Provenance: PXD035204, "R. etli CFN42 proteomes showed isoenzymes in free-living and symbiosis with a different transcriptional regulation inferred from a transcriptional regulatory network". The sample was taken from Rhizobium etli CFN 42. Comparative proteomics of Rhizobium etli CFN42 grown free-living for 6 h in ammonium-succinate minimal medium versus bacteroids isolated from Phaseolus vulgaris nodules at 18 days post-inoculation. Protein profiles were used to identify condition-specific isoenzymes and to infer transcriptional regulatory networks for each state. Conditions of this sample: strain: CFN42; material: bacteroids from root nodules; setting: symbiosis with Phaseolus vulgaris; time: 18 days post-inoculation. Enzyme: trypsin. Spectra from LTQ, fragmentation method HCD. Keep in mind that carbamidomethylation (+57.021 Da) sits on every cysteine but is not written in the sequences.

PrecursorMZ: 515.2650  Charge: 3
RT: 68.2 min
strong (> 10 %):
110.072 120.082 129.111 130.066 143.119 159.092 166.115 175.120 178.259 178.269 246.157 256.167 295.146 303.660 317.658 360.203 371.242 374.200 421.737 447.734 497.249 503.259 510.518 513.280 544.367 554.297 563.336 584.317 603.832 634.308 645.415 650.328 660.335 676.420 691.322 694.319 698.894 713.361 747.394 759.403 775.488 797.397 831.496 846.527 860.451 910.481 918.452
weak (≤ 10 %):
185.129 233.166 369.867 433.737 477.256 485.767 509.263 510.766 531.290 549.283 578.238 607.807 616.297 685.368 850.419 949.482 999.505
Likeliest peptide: QRPDHLFFQEAR (99%)
Formula: C69H102N22O19 | Precursor error: +2.6 ppm | Explained intensity: 47% | Bond coverage: 7 of 11 | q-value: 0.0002 | Protein: Probable oxidoreductase protein (RHE_CH01593, Q2K9U1) | Stretches of unproven order: Q1-D4, Q9-E10
Marked peaks:
797.397	y6
634.308	b5
650.328	y5
317.658	b5++
374.200	b6++
497.249	b4
503.259	y4
246.157	y2
175.120	y1
110.072	imm. H
120.082	imm. F
910.481	y7
295.146	int. FF
447.734	b7++
747.394	b6
616.297	b5-H2O
509.263	precursor-H2O+++